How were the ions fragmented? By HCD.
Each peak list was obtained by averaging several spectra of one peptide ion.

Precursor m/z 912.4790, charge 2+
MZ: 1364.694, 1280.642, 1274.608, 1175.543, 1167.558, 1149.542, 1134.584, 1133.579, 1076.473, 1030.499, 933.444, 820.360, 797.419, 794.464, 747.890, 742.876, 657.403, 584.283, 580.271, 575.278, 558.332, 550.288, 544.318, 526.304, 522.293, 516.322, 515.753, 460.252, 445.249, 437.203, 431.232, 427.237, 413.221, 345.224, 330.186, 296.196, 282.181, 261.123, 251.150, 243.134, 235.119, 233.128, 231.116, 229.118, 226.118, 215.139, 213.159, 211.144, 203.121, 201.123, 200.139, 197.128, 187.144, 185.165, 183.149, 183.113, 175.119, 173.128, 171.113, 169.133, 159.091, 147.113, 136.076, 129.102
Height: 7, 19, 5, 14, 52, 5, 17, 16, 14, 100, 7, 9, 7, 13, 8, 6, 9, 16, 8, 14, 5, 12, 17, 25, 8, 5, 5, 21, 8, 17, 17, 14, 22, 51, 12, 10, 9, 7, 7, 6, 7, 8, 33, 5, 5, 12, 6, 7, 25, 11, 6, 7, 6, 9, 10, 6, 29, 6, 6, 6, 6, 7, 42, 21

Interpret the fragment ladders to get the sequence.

Precursor m/z 912.4790, charge 2+, neutral mass 1822.943 Da.

y series, read from the C-terminus, starting from water plus a proton (19.018):
y1 175.119: +156.101 = R
y3 345.224: +170.105 = a gap consistent with A + V, or G + L/I
y4 460.252: +115.028 = D
y5 575.278: +115.026 = D
y7 820.360: +245.082 = a gap consistent with M + N
y8 933.444: +113.084 = L/I
y9 1030.499: +97.055 = P
y10 1167.558: +137.059 = H
y11 1280.642: +113.084 = L/I
The last y ion falls 543.31 short of MH+, which corresponds to residues left unassigned

b series read N-terminus first; origin at a proton (1.007):
b2 231.116: +230.109 = a gap consistent with E + T, or M + V
b3 330.186: +99.070 = V
b4 431.232: +101.046 = T
b5 544.318: +113.086 = L/I
b6 657.403: +113.085 = L/I
b7 794.464: +137.061 = H

That gives [gap 230.109]VTLLHPL[gap 245.082]DD[gap 170.105]R; these steps do not settle the rest. L is written for L/I.

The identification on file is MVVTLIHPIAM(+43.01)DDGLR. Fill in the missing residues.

MV accounts for the 230.109 gap (calc. 230.109).
AM(+43.01) accounts for the 245.082 gap (calc. 245.083).
GL accounts for the 170.105 gap (calc. 170.106).
Peptide mass: 1822.943 Da (calculated).

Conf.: high, 99%
Peaks accounted for:
175.12  y1
345.22  y3
460.25  y4
575.28  y5
820.36  y7
933.44  y8
1030.50  y9
515.75  y9(2+)
1167.56  y10
584.28  y10(2+)
1280.64  y11
747.89  y13(2+)
797.42  y14(2+)
231.12  b2
330.19  b3
431.23  b4
544.32  b5
657.40  b6
794.46  b7
1149.54  y10-H2O
413.22  b4-H2O
526.30  b5-H2O
203.12  a2
516.32  a5
171.11  int GL
173.13  int VT-CO
183.11  int VT-H2O
183.15  int PI-CO
187.14  int TL-CO
197.13  int TL-H2O
201.12  int VT
211.14  int PI
215.14  int TL
235.12  int HP
251.15  int IH
282.18  int PIA